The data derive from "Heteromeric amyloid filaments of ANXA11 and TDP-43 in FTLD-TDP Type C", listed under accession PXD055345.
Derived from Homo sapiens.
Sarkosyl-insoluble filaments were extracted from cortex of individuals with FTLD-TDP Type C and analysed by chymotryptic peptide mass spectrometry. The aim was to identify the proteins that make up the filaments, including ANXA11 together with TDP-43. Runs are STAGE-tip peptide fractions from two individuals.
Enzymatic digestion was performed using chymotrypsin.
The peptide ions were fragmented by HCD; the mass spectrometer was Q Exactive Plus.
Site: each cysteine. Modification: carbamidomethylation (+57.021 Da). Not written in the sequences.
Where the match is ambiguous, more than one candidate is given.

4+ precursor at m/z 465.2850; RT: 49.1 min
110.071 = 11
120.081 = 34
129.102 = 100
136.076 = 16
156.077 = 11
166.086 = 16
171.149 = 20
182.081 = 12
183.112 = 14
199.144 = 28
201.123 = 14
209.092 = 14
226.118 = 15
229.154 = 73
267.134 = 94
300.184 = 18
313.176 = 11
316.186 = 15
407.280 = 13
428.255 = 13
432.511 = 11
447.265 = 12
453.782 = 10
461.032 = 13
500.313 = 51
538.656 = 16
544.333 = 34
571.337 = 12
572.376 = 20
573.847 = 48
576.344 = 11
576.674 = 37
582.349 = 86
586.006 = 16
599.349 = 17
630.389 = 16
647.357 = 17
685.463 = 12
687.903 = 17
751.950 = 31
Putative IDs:
#1 LNKKDLFGEKIKKSPL, probability 0.99
Mods: none; Molecular formula: C86H148N22O23; Mass error: +1.1 ppm; Intensity explained: 48%; Protein's organism: Homo sapiens; Neutral mass: 1857.111 Da; Stretches of unproven order: G8-E9
Fragment assignments: y15^3+ 582.349; y2 229.154; y9^2+ 500.313; y10^2+ 573.847; y14^3+ 544.333; imm. F 120.081; y13^2+ 751.950; y5 572.376; y12^2+ 687.903; b5 599.349; y11^2+ 630.389; y3 316.186; y7^2+ 407.280; prec-NH3^4+ 461.032; y6 685.463; b15^3+ 576.344